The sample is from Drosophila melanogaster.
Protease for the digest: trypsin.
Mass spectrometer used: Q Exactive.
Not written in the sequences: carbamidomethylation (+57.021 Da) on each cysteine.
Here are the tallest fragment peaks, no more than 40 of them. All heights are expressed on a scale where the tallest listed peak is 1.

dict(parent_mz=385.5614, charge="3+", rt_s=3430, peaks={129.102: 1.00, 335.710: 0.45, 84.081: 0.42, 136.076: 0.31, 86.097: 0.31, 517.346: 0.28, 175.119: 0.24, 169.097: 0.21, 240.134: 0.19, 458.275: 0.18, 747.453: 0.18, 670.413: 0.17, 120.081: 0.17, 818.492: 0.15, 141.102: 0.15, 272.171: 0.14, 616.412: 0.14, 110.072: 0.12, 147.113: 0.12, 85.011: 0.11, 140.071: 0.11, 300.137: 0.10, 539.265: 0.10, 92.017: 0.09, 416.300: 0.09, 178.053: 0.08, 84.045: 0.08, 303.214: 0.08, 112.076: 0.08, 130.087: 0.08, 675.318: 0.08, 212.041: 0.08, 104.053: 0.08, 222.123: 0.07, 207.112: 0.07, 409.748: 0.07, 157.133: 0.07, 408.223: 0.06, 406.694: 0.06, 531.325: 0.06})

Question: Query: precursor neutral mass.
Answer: 1153.662 Da, where the mass equals 3 times (m/z − 1.00728).

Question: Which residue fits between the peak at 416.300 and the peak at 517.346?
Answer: The gap amounts to 101.046; the matching residue is threonine (T) at residue mass 101.048.

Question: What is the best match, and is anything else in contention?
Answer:
- [Gln->pyro-Glu]-QKPAMVTIKR [high, 99%]

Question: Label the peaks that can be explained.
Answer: 175.12: y1, 303.21: y2, 416.30: y3, 517.35: y4, 616.41: y5, 747.45: y6, 818.49: y7, 409.75: y7++, 458.28: y8++, 240.13: b2, 169.10: b3++, 408.22: b4, 539.27: b5, 222.12: b2-H2O, 84.05: a1, 300.14: internal-PAM, 84.08: Imm-K-NH3, 86.10: Imm-L/I, 104.05: Imm-M

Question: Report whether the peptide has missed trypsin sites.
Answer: Yes: after K9 (1 in all).

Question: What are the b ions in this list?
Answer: b2, b3, b4 and b5.

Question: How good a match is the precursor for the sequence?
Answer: Using the theoretical m/z of 385.5620, one obtains an error of -1.5 ppm.